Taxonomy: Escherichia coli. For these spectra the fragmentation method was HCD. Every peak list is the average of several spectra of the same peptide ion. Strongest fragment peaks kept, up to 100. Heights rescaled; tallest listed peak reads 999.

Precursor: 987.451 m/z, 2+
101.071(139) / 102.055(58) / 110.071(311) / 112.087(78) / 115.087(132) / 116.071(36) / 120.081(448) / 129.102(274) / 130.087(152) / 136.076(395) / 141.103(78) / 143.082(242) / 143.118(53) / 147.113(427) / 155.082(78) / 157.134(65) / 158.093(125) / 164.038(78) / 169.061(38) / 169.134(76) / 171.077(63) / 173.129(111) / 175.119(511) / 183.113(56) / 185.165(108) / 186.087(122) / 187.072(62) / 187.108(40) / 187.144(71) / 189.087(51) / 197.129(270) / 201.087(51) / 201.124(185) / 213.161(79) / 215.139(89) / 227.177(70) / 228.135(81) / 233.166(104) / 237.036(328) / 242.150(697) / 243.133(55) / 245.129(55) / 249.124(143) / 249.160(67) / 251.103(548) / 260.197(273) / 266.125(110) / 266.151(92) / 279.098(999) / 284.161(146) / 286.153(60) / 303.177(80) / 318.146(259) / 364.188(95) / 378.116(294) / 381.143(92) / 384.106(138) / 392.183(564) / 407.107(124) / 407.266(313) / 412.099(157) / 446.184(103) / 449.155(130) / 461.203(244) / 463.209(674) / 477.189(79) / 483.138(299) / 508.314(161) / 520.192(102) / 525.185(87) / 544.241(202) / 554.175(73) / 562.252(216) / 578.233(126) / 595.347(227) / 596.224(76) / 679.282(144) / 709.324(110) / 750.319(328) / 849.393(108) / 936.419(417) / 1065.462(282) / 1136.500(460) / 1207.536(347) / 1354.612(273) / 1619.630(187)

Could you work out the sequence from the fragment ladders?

A neutral mass of 1972.887 Da follows from the precursor at m/z 987.451 with charge 2+.

y-ion ladder, read starting at the C-terminus, from H2O plus a proton (19.018):
y1 175.119: +156.101 = R
y2 303.177: +128.058 = Q
y 463.209: +160.032 = a gap (could be C + G, in either order)
y 578.233: +115.024 = D
y 679.282: +101.049 = T
y 750.319: +71.037 = A
y 849.393: +99.074 = V
y 936.419: +87.026 = S
y 1065.462: +129.043 = E
y 1136.500: +71.038 = A
y 1207.536: +71.036 = A
y 1354.612: +147.076 = F
MH+ - last y ion: 619.28 = an open gap

b ions, from the N-terminus, starting at a proton (1.007):
b2 143.082: +142.075 = perhaps A + A
b3 242.150: +99.068 = V

Between the cleavages of b 242.150 and y 1354.612, by the precursor mass: 378.14 = an open gap

Putting the steps together: <142.075>V<378.14>FAAESVATD<160.032>QR. This is not a full sequence.

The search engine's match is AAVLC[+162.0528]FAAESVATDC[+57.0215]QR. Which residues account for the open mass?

142.075 Da is AA, whose residues add up to 142.074.
378.14 Da is LC[+162.0528], whose residues add up to 378.146.
160.032 Da is C[+57.0215], whose residues add up to 160.031.
Calculated mass 1972.887 Da; observed 1972.887 Da.

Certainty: very strong, 99%
Assignments:
ion	m/z
y1	175.12
y2	303.18
y3	463.21
y4	578.23
y5	679.28
y6	750.32
y7	849.39
y8	936.42
y9	1065.46
y10	1136.50
y11	1207.54
y12	1354.61
b2	143.08
b3	242.15
y1-NH3	158.09
y2-NH3	286.15
y3-NH3	446.18
a2	115.09
imm Q	101.07
imm E	102.06
imm R-NH3	112.09
imm F	120.08